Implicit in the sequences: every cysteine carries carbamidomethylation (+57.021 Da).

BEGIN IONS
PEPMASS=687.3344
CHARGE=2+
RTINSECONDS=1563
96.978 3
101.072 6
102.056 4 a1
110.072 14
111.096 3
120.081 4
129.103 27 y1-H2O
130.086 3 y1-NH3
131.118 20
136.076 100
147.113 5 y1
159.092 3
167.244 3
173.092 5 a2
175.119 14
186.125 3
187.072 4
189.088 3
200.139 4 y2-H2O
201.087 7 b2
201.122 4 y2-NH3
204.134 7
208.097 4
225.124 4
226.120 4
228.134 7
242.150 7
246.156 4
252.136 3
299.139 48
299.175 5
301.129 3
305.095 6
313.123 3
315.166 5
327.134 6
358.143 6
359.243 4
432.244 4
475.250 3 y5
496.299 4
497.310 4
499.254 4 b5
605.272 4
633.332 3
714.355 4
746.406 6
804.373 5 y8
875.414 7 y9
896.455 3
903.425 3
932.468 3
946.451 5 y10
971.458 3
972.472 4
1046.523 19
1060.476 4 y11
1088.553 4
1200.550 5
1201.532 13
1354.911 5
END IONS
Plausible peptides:
1. EALNAAEEAADAAK | fairly high, 90%
2. YYGGWADKVEGK isolated at M+1 | very low, 5%
The evidence is split between these peptides.
Mods: none; Monoisotopic mass: 1372.6470 Da; Stretches of unproven order: E1-A2, E7-A9, A10-A13

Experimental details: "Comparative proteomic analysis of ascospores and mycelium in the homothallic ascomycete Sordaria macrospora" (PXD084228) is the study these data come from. Sample from Sordaria macrospora. Sample conditions: genotype: wild type; medium: SWG medium. Protease used: trypsin. How were the spectra acquired? On Q Exactive HF, using HCD.